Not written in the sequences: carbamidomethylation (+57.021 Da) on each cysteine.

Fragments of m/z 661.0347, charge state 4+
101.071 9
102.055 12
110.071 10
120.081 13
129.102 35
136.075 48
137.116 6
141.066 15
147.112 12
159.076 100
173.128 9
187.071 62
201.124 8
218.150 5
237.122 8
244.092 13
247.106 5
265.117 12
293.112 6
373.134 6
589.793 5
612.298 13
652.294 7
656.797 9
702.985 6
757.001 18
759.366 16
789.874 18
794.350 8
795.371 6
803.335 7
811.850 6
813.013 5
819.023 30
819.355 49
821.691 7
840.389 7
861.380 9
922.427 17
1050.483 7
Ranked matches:
  DAGEYECHTPSTDKQYFGSYSAK, secure, 99%
Calculated monoisotopic mass: 2640.1075 Da
Error: +0.8 ppm
Explained intensity: 83%
Bond coverage: 12 of 22
Source protein: Immunoglobulin superfamily member 3 (IGSF3, O75054)
Precursor neutral mass: 2640.110 Da
Order taken from the database: D1-A2, Y5-H8, P10-D13, G18-S21
Annotated peaks: 101.071: imm(Q); 102.055: imm(E); 110.071: imm(H); 120.081: imm(F); 129.102: y1-H2O; 136.075: imm(Y); 147.112: y1; 159.076: a2; 187.071: b2; 201.124: y2-NH3; 218.150: y2; 244.092: b3; 265.117: EY-CO internal; 293.112: EY internal; 373.134: b4; 589.793: y10(2+); 612.298: y6; 757.001: y19(3+); 759.366: y7; 789.874: y14(2+); 819.023: y21(3+); 819.355: y21(3+) 13C; 840.389: y15(2+); 922.427: y8; 1050.483: y9

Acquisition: Sample from Homo sapiens. Sample details: material: breast tumour tissue (FFPE) spiked with super-SILAC mix. Peptides were generated by digestion with trypsin. For these spectra the fragmentation method was HCD.